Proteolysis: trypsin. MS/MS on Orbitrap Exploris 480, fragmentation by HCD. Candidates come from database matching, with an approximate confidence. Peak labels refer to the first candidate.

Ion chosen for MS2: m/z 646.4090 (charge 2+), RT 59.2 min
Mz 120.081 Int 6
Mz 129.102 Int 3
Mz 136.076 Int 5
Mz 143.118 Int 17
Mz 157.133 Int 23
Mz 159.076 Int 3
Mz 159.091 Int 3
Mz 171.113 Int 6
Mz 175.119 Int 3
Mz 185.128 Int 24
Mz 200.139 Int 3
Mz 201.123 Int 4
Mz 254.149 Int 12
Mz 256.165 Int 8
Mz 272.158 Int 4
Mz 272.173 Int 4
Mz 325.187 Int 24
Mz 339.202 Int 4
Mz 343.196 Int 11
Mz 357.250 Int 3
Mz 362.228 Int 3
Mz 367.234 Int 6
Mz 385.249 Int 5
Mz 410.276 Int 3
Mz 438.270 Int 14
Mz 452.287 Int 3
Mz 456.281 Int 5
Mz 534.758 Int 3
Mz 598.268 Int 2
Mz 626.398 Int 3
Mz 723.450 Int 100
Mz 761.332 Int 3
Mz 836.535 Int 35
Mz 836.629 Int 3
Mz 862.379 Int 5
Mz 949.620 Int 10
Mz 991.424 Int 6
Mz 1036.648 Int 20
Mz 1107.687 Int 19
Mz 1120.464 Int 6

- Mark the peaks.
  175.119 [y1 +R]; 272.173 [y2 +P]; 626.398 [y5 +LQI]; 723.450 [y6 +P]; 362.228 [y6 2+]; 836.535 [y7 +I]; 949.620 [y8 +I]; 1036.648 [y9 +S]; 1107.687 [y10 +A]; 185.128 [b2 +AI]; 256.165 [b3 +A]; 343.196 [b4 +S]; 456.281 [b5 +I]; 325.187 [b4-H2O]; 438.270 [b5-H2O]; 157.133 [a2]; 159.076 [int. AS]; 201.123 [int. SI]; 254.149 [int. IAS-H2O]; 272.158 [int. IAS]; 339.202 [int. PLQ]; 452.287 [int. IPLQ]

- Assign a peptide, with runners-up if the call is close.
  AIASIIPLQIPR
Estimated probability: 99%

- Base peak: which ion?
  m/z 723.450: y6, the last 6 residues (PLQIPR), charge 1+.

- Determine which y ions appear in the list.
  y1, y2, y5, y6, y7, y8, y9 and y10.

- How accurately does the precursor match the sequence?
  Error +0.8 ppm vs. calculated m/z 646.4085.